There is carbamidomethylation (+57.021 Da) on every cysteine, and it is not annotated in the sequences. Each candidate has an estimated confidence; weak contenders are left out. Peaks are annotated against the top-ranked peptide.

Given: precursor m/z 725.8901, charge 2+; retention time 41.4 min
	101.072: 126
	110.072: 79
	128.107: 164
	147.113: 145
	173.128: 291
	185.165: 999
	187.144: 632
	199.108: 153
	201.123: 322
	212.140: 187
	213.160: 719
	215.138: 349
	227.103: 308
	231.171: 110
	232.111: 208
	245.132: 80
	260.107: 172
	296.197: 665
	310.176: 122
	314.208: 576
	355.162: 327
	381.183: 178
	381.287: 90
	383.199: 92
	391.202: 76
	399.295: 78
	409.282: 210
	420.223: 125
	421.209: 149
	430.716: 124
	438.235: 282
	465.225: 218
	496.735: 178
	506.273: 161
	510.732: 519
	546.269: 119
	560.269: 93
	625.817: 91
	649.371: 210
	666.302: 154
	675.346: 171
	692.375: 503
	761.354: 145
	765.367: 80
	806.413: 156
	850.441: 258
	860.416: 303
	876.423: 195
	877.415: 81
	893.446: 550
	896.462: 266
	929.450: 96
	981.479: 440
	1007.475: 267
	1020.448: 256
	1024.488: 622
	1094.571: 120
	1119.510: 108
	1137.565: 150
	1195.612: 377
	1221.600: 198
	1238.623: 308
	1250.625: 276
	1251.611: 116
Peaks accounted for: [(101.072, "Q immonium"), (147.113, "y1"), (173.128, "VT-CO internal"), (185.165, "a2"), (187.144, "TI-CO internal"), (201.123, "VT internal"), (213.160, "b2"), (215.138, "TI internal"), (245.132, "IM internal"), (296.197, "b3-H2O"), (310.176, "y2"), (314.208, "b3"), (409.282, "b4-H2O"), (420.223, "y3-H2O"), (421.209, "y3-NH3"), (438.235, "y3"), (546.269, "PR[Deamidated]QY internal"), (675.346, "y5-NH3"), (692.375, "y5"), (806.413, "y6"), (876.423, "y7-NH3"), (893.446, "y7"), (1024.488, "y8"), (1137.565, "y9"), (1221.600, "y10-NH3"), (1238.623, "y10")]
Proposed sequence: IVTIMSNPR[Deamidated]QYK
Certainty: 90%
PTMs: citrullination on R9
Formula: C64H107N17O19S
Monoisotopic mass: 1449.7650 Da
Matched intensity: 55%
Bond coverage: 9 of 11
Observed mass: 1449.766 Da
Order not fixed by the main ion series: I1-V2, P8-R9

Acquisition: Enzyme used for proteolysis: trypsin. The peptide ions were fragmented by HCD; the mass spectrometer was Q Exactive.